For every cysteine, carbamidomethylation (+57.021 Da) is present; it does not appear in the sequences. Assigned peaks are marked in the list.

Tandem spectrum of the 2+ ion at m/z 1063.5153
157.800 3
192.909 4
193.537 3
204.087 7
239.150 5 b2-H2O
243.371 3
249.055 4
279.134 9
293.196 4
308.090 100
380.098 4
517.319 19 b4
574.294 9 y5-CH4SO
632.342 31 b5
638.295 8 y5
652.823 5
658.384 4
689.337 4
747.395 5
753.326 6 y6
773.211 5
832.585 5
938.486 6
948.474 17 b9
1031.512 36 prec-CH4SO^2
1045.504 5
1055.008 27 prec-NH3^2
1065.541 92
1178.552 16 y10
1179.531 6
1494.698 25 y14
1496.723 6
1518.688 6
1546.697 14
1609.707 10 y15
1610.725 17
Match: KQFLN[Deamidated]GGTTPTQVDTM[Oxidation]TNR
Certainty: probable, 90%
Bonds covered: 5 of 18 | Measured neutral mass: 2125.016 Da | Order not shown by the fragments: K1-L4, G6-T9, P10-V13, T15-R19

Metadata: Experimental condition: organism: Ixodes scapularis; material: saliva. Proteolytic enzyme: trypsin. The instrument in this experiment was Q Exactive.